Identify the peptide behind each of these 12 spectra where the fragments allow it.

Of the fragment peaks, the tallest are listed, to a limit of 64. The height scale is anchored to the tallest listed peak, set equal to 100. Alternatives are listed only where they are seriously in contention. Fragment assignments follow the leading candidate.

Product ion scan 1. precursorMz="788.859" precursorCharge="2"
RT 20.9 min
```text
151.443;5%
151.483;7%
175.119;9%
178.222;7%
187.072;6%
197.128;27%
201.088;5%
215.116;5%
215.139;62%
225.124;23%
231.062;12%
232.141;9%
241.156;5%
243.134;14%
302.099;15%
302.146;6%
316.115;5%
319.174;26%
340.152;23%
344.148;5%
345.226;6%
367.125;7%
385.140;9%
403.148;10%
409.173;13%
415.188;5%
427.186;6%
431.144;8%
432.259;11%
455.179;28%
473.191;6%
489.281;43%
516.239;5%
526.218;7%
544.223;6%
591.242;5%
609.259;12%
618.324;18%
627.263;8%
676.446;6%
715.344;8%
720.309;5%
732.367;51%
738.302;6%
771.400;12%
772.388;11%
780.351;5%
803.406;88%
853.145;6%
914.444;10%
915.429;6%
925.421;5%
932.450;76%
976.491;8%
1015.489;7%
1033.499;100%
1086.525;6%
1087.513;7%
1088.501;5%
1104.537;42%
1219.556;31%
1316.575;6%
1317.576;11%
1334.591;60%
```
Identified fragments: no assignments
Ranked matches: not identified

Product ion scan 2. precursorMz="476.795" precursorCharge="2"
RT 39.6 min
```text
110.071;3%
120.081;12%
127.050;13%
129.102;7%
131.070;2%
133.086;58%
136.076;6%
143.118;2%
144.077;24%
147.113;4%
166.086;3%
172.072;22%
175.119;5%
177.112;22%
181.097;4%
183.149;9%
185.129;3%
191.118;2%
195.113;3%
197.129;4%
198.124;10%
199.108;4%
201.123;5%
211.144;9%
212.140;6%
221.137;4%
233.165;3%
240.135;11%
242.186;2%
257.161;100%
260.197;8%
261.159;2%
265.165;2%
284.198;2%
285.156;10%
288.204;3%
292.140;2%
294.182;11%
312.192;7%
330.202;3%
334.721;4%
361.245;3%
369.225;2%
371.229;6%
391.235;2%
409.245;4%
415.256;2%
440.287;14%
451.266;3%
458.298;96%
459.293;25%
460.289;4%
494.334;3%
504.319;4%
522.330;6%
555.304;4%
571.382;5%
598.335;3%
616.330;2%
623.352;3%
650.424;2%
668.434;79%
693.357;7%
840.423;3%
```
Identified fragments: y1 (147.11) | y2 (260.20) | y3 (361.25) | y4 (458.30) | y5 (571.38) | y6 (668.43) | y6(2+) (334.72) | b1 (172.07) | b2 (285.16) | y1-18 (129.10) | y2-18 (242.19) | y4-18 (440.29) | y4-17(2+) (221.14) | y6-18 (650.42) | a1 (144.08) | a2 (257.16) | internal PT-18 (181.10) | internal IP-28 (183.15) | internal PT (199.11) | internal IP (211.14) | internal IPT-18 (294.18) | internal IPT (312.19) | internal PIPT (409.25) | internal PIPTL (522.33)
Ranked matches:
* [Carbamidomethyl]-NIPIPTLK (very likely)
Molecular formula: C44H77N11O12; Bonds covered: 7 of 7; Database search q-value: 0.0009

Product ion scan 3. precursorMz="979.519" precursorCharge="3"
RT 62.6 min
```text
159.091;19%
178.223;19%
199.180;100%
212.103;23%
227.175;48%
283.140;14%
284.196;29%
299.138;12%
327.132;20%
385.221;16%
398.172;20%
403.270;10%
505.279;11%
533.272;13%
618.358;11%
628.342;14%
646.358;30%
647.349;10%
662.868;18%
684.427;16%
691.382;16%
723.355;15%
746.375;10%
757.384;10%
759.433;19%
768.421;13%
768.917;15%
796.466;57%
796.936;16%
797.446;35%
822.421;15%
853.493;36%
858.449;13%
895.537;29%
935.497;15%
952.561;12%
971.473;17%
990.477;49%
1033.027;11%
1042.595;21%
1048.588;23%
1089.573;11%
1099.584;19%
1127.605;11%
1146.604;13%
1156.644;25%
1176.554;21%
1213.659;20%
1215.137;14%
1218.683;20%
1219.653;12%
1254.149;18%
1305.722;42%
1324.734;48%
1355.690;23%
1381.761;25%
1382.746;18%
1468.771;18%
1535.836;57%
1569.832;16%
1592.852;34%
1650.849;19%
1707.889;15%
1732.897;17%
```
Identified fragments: y3 (385.22) | y8 (796.47) | y9 (895.54) | y10 (1042.60) | y11 (1156.64) | y13 (1324.73) | y13(2+) (662.87) | y15 (1535.84) | y15(2+) (768.42) | y16 (1650.85) | y19(2+) (1033.03) | y20(2+) (1089.57) | y26(2+) (1355.69) | b2 (227.18) | b3 (284.20) | b7 (646.36) | b8 (759.43) | y17-17 (1732.90) | b7-18 (628.34) | a2 (199.18) | a7 (618.36) | p(2+) (1468.77) | internal PN (212.10) | internal NPA (283.14) | y15(2+) 13C (768.92)
Ranked matches:
* IIGFGSALLE[Carbamidomethyl]EVDPNPANFVGAGIIHTK (long shot)
* IIGFGSALLEE[Carbamidomethyl]VDPNPANFVGAGIIHTK (long shot)
* IIGFGSALLEEVD[Carbamidomethyl]PNPANFVGAGIIHTK (long shot)
The doubt is over which residue is modified.

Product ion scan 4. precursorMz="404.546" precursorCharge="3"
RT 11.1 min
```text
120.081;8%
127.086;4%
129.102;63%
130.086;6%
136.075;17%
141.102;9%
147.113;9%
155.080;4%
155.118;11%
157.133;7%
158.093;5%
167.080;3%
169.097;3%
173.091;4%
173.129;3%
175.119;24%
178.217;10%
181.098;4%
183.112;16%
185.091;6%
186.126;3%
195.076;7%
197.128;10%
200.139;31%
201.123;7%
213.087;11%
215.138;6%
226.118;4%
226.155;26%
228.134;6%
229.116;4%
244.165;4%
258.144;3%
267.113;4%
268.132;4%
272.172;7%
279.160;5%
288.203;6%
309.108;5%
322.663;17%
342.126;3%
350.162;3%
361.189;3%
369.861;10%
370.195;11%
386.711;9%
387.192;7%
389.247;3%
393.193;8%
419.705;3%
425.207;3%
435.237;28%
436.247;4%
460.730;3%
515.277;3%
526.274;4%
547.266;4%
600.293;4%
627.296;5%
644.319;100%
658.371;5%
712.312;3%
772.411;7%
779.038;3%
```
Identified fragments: y1 (175.12) | y2 (272.17) | y4 (547.27) | y5 (644.32) | y5(2+) (322.66) | y6 (772.41) | y6(2+) (386.71) | y7(2+) (435.24) | b2 (228.13) | y1-17 (158.09) | y5-17 (627.30) | a2 (200.14)
Ranked matches:
* NIDPKPC[Propionamide]TPR (likely)

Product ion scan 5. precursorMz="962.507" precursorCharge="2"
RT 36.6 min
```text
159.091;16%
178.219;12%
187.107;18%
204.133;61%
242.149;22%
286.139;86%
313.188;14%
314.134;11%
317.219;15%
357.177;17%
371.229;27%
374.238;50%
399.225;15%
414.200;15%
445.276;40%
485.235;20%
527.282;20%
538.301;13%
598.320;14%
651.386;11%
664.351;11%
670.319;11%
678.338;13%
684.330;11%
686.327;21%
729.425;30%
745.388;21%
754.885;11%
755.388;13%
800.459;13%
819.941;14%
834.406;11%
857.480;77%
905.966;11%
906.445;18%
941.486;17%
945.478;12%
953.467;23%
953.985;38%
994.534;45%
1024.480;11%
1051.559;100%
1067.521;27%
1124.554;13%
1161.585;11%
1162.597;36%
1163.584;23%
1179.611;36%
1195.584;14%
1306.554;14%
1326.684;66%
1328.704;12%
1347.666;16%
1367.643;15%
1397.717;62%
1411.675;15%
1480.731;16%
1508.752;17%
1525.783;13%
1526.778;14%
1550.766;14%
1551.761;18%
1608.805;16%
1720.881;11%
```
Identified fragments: no assignments
Ranked matches: none found

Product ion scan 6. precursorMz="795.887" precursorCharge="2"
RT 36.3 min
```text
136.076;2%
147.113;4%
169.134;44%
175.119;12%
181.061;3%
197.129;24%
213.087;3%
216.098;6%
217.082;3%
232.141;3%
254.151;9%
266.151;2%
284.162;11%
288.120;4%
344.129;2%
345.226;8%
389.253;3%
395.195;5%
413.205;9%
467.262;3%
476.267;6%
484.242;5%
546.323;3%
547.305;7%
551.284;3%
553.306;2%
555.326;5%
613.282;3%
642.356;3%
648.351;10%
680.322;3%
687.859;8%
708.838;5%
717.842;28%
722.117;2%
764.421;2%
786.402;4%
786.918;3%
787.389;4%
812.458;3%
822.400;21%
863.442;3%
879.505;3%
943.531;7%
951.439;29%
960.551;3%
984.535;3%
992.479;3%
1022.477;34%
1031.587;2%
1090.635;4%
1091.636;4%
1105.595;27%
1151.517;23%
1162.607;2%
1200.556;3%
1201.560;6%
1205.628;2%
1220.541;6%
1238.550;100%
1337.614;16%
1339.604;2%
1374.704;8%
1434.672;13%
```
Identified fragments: y1 (175.12) | y3 (345.23) | y4 (476.27) | y5 (547.31) | y6 (648.35) | y7 (822.40) | y8 (951.44) | y9 (1022.48) | y10 (1151.52) | y11 (1238.55) | y12 (1337.61) | y13 (1434.67) | y13(2+) (717.84) | b3 (254.15) | y11-18 (1220.54) | y13-18(2+) (708.84) | b6-18 (551.28) | internal VP-28 (169.13) | internal VP (197.13) | internal SE (217.08) | internal PVS-18 (266.15) | internal PVS (284.16) | internal SEA (288.12) | internal PVSE (413.21) | internal PVSEA (484.24) | internal PVSEAE (613.28)
Ranked matches:
* GVPVSEAEC[Propionamide]TAMGLR (likely)

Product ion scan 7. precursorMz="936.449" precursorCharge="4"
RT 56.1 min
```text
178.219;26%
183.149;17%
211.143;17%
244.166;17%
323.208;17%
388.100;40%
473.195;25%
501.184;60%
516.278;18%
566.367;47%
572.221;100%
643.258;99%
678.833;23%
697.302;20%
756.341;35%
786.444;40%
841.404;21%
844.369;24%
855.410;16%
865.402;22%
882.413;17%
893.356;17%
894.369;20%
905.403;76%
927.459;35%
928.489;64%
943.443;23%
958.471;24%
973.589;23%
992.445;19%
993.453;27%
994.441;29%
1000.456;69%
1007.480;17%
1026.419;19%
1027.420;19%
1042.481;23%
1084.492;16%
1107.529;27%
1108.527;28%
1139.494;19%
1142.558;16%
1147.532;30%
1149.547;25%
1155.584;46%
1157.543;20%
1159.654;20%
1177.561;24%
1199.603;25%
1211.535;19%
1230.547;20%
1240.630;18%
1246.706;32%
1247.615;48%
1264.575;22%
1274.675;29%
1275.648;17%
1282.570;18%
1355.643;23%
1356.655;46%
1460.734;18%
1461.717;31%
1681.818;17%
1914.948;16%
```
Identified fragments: y8 (927.46) | y9 (1042.48) | y16 (1681.82) | y16(2+) (841.40) | y18(2+) (958.47) | y21(2+) (1107.53) | y23(2+) (1199.60) | b6 (697.30) | b7 (844.37) | b8 (943.44) | b9 (1000.46) | b10 (1147.53) | b32(3+) (1142.56) | b11-18 (1230.55) | b14-18(2+) (756.34)
Ranked matches:
* TPTHEMFVGFTPSPVAQPHPSAGLN[Deamidated]VDFESVFGNK (likely)

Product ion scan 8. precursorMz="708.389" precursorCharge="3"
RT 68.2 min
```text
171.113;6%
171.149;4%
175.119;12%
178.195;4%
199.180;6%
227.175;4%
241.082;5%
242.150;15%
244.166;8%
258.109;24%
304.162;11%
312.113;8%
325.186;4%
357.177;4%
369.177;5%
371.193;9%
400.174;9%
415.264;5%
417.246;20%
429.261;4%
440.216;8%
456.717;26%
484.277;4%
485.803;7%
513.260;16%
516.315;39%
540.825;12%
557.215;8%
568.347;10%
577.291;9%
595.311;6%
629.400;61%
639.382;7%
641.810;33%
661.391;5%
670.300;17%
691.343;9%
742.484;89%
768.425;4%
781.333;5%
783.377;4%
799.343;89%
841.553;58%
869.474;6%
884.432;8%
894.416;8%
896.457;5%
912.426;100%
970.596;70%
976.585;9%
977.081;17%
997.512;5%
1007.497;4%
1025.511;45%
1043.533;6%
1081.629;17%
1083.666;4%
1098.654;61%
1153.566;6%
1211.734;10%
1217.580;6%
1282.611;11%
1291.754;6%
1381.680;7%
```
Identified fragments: y1 (175.12) | y2 (304.16) | y3 (417.25) | y4 (516.32) | y5 (629.40) | y6 (742.48) | y7 (841.55) | y8 (970.60) | y8(2+) (485.80) | y9 (1098.65) | y10 (1211.73) | b2 (312.11) | b5 (557.22) | b6 (670.30) | b7 (799.34) | b7(2+) (400.17) | b8 (912.43) | b8(2+) (456.72) | b9 (1025.51) | b9(2+) (513.26) | b10 (1153.57) | b10(2+) (577.29) | b11 (1282.61) | b11(2+) (641.81) | b12 (1381.68) | b12(2+) (691.34) | y9-17 (1081.63) | y9-18(2+) (540.83) | b7-18 (781.33) | b8-18 (894.42) | b9-18 (1007.50) | a8 (884.43) | a9 (997.51) | internal LL-28 (199.18) | internal LL (227.18) | internal LQ (242.15) | internal QE (258.11) | internal QEV (357.18) | internal LQE (371.19) | internal ELLQ (484.28)
Ranked matches:
* C[Propionamide]HSSALELLQEVIIVLER (likely)

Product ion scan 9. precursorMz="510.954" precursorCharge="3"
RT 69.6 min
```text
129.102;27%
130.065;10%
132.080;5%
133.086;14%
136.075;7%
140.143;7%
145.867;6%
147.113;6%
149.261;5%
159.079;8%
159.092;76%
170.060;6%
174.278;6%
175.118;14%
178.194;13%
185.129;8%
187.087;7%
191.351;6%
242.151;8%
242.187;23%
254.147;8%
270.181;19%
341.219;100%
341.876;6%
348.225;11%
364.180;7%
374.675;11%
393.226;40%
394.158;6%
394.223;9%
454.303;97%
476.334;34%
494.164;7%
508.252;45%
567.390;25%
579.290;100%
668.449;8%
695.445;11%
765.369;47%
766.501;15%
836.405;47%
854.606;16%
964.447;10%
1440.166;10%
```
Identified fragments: y1 (175.12) | y3 (393.23) | y4 (508.25) | y5 (579.29) | y6 (765.37) | y7 (836.41) | b2 (270.18) | b3 (341.22) | b4 (454.30) | b5 (567.39) | b6 (695.45) | y6-17(2+) (374.68) | a1 (129.10) | a2 (242.19) | internal LA (185.13) | internal IQ (242.15) | immonium W (159.09)
Ranked matches:
* [Carbamidomethyl]-VLALIQAWADAFR (likely)

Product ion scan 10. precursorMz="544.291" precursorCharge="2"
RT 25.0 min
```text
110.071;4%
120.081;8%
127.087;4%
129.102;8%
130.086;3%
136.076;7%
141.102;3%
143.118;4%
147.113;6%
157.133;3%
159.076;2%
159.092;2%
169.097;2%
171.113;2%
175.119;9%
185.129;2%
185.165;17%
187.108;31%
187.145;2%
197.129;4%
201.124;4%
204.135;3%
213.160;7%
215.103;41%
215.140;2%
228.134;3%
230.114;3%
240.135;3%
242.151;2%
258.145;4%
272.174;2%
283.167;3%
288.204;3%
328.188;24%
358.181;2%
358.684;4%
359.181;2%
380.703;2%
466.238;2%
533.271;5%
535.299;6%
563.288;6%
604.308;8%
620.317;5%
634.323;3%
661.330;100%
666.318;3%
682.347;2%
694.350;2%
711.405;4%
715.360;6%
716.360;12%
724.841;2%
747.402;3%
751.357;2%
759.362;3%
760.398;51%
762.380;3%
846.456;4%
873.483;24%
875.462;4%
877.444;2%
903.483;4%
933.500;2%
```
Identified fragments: y1 (175.12) | y4 (533.27) | y5 (604.31) | y6 (661.33) | y7 (760.40) | y7(2+) (380.70) | y8 (873.48) | b2 (215.10) | b3 (328.19) | a2 (187.11) | internal VL-28 (185.17) | internal VL (213.16) | internal VGA (228.13)
Ranked matches:
* DVLVGAD[Carbamidomethyl]SVR (likely)

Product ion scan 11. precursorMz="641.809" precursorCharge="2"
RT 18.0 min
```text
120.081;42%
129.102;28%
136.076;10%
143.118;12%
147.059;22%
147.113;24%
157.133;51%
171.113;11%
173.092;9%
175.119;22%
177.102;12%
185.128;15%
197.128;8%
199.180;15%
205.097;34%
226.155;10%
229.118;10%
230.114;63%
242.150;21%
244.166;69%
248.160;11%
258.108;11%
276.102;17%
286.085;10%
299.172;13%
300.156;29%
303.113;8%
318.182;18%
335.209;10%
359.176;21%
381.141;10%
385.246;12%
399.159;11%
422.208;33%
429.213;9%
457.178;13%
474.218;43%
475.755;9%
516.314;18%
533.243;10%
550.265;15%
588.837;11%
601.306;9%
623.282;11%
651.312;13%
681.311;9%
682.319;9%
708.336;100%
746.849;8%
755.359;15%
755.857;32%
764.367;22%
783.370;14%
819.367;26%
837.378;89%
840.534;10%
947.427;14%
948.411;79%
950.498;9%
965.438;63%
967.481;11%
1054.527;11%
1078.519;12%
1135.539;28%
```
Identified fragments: y1 (147.11) | y2 (248.16) | y3 (422.21) | y4 (550.27) | y5 (651.31) | y6 (708.34) | y7 (837.38) | y8 (965.44) | y9 (1078.52) | y10 (1135.54) | b2 (205.10) | b3 (318.18) | y1-18 (129.10) | y4-17 (533.24) | y7-18 (819.37) | y8-18 (947.43) | y8-17 (948.41) | y8-18(2+) (474.22) | b4-17 (429.21) | a2 (177.10) | internal GI-28 (143.12) | internal GI (171.11) | internal TQ (230.11) | internal IQ (242.15) | internal QE (258.11) | internal C[Propionamide]T (276.10) | internal GIQ (299.17) | internal QC[Propionamide] (303.11) | immonium F (120.08)
Ranked matches:
* FGIQEGTQC[Propionamide]TK (very likely)
Molecular formula: C54H87N15O19S; Bonds covered: 10 of 10; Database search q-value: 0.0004

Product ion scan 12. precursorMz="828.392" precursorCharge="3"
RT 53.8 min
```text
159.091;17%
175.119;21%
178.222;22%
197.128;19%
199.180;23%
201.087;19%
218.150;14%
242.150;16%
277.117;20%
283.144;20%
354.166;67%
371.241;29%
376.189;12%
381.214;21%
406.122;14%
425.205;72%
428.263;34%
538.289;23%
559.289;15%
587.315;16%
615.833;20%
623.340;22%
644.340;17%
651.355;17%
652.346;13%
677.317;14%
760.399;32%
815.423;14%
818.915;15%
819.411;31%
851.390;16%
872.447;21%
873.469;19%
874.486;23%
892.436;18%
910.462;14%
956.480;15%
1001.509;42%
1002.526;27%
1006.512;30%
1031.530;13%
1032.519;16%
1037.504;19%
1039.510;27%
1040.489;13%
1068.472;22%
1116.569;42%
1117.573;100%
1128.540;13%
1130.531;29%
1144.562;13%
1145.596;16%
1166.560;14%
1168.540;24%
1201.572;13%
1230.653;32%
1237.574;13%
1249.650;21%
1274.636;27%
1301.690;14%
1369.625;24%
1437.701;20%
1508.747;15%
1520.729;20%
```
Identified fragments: y1 (175.12) | y3 (371.24) | y5 (644.34) | y7 (872.45) | y8 (1001.51) | y9 (1130.53) | y10 (1201.57) | b8 (892.44) | b9 (1039.51) | b10 (1168.54) | b12(2+) (677.32) | immonium W (159.09)
Ranked matches:
* KASAFNSWFENAEEDLTD[Carbamidomethyl]PVR (long shot)
* KASAFNSWFENAEED[Carbamidomethyl]LTDPVR (long shot)
* KASAFNSWFENAEE[Carbamidomethyl]DLTDPVR (long shot)
The doubt is over which residue is modified.

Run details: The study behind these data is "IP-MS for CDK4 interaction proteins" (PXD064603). The origin of the sample is Homo sapiens. HEK-293T cells transfected with Flag-CDK4 or Flag empty vector for 48 h, NP-40 lysis, Flag M2-agarose immunoprecipitation, SDS-PAGE, in-gel digestion; Orbitrap Fusion Lumos LC-MS/MS. The sample: strain: HEK-293T; material: cells; genotype: Flag empty vector; treatment: anti-Flag immunoprecipitation; time: 48 h after transfection; extract: Flag M2-agarose pull-down, SDS-PAGE. The digestion used trypsin. Acquired on Orbitrap Fusion Lumos with HCD.